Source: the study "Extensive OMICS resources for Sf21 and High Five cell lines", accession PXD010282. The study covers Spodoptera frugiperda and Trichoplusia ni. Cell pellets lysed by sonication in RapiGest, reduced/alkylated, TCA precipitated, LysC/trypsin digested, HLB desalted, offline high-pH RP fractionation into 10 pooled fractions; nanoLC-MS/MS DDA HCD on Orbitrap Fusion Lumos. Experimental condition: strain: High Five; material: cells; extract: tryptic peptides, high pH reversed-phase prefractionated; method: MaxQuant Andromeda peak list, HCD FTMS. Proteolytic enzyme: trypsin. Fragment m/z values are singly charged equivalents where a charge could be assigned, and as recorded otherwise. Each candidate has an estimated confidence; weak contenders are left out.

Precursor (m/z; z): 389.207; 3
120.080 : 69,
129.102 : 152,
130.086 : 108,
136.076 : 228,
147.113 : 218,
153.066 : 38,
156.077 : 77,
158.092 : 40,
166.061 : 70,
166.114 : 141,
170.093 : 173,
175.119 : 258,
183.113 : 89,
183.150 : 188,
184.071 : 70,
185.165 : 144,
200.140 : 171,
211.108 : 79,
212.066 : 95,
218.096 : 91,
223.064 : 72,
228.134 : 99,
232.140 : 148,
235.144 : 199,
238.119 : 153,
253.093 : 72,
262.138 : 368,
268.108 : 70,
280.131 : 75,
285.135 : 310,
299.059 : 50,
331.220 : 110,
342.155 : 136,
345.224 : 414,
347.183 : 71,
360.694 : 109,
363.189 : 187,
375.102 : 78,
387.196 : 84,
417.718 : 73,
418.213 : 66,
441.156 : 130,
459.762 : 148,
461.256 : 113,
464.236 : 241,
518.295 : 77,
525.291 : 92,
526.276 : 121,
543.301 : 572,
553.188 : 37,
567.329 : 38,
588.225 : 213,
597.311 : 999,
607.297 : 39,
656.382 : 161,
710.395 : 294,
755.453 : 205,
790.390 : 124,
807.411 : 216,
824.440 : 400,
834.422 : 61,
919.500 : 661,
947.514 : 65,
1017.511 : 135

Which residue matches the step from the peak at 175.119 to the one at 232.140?
The gap amounts to 57.021; the matching residue is glycine (G) at residue mass 57.021.

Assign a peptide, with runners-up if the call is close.
NNINLHDIGR
Confidence: 99%

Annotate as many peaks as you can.
175.119  y1 +R
232.140  y2 +G
345.224  y3 +I
597.311  y5 +HD
710.395  y6 +L
824.440  y7 +N
158.092  y1-NH3
807.411  y7-NH3
212.066  b2-NH3